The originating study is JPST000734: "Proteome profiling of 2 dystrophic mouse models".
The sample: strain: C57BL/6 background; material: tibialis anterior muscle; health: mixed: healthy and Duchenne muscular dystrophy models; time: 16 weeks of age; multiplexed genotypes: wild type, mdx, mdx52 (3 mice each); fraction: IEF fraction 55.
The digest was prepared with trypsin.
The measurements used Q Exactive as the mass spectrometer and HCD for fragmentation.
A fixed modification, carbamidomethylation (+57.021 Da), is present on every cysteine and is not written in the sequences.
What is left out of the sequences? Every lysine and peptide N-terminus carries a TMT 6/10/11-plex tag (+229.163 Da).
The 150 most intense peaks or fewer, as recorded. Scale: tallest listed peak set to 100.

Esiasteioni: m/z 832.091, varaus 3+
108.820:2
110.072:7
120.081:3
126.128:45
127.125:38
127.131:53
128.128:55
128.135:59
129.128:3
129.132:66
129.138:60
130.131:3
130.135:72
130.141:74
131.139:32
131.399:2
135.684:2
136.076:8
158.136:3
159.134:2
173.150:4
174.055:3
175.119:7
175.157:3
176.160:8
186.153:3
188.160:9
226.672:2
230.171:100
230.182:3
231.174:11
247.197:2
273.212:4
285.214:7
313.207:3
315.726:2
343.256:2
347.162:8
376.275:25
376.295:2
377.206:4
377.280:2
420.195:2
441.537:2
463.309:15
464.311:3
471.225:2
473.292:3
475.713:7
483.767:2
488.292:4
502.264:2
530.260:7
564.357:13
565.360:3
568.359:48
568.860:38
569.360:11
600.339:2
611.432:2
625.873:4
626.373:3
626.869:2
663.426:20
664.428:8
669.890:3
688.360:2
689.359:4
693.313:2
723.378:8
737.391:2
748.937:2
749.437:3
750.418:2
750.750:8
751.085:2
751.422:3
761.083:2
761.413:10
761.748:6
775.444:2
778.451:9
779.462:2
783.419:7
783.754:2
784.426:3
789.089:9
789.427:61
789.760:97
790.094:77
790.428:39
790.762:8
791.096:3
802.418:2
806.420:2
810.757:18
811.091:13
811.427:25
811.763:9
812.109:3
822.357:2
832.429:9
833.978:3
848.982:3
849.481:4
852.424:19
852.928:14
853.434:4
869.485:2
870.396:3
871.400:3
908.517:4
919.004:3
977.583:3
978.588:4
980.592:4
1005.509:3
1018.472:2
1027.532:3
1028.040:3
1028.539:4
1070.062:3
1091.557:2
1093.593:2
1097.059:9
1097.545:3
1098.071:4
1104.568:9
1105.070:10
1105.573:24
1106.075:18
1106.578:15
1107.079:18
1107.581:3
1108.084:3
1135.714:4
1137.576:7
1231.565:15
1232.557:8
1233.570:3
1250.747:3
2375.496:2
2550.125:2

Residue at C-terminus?
Lysine [K].

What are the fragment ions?
y1 +K: 376.275
y2 +S: 463.309
y3 +T: 564.357
y4 +V: 663.426
y5 +D: 778.451
y6 +K: 1135.714
y6²⁺: 568.359
y7 +D: 1250.747
y7²⁺: 625.873
y9²⁺ +FV: 748.937
y11²⁺ +AE: 848.982
b1 +M(ox): 377.206
b3-CH4SO: 530.260
parent-CH4SO³⁺: 810.757
imm F: 120.081
whole tag: 230.171
reporter ion: 126.128
reporter ion: 127.125
reporter ion: 127.131
reporter ion: 128.128
reporter ion: 128.135
reporter ion: 129.128
reporter ion: 129.132
reporter ion: 129.138
reporter ion: 130.131
reporter ion: 130.135
reporter ion: 130.141
reporter ion: 131.139
whole tag isotope: 231.174
y1 isotope: 377.280
y2 isotope: 464.311
y3 isotope: 565.360
y6²⁺ isotope: 568.860
y6²⁺ 2nd isotope: 569.360
y7²⁺ isotope: 626.373
y4 isotope: 664.428
y9²⁺ isotope: 749.437
y5 isotope: 779.462
parent-CH4SO³⁺ isotope: 811.091
parent-CH4SO³⁺ 2nd isotope: 811.427
parent-CH4SO³⁺ 3rd isotope: 811.763
y11²⁺ isotope: 849.481

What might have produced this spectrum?
M(ox)GCGM(ox)AEFVDKDVTSK (confident)

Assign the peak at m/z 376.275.
The peak at m/z 376.275 is assigned to y1, which represents the last residue (K), charge 1+.